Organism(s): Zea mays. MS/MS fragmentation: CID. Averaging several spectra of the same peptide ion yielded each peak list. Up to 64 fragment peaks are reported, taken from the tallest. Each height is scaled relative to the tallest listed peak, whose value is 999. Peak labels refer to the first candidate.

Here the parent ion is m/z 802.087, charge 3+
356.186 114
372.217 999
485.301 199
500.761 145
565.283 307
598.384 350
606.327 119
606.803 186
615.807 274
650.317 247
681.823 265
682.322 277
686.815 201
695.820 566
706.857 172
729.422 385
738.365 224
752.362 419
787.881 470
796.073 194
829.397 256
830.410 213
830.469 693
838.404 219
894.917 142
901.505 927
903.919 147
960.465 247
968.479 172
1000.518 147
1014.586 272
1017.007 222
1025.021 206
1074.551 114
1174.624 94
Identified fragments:
mz,ion
372.217,y4
485.301,y5 +I
598.384,y6 +L
729.422,y7 +M
830.469,y8 +T
901.505,y9 +A
1014.586,y10 +I
1174.624,y11 +C(cam)
968.479,y18^2
1025.021,y19^2 +I
1074.551,y20^2 +V
356.186,b5
606.327,b7 +IH
830.410,b9 +SH
1000.518,b11 +GI
500.761,b11^2
565.283,b12^2 +E
615.807,b13^2 +T
695.820,b14^2 +C(cam)
752.362,b15^2 +I
787.881,b16^2 +A
838.404,b17^2 +T
903.919,b18^2 +M
960.465,b19^2 +L
1017.007,b20^2 +I
606.803,b13-H2O^2
686.815,b14-H2O^2
829.397,b17-H2O^2
894.917,b18-H2O^2
796.073,precursor-H2O^3
Match: GAGAVIHSHGIETC(cam)IATMLIPGAK [firm]
Mods: carbamidomethylation on C14
Calculated mass: 2403.2403 Da
Intensity explained: 88%
Bond coverage: 15 of 23
Order not fixed by the main ion series: G1-A4, S8-H9, G10-I11, P21-K24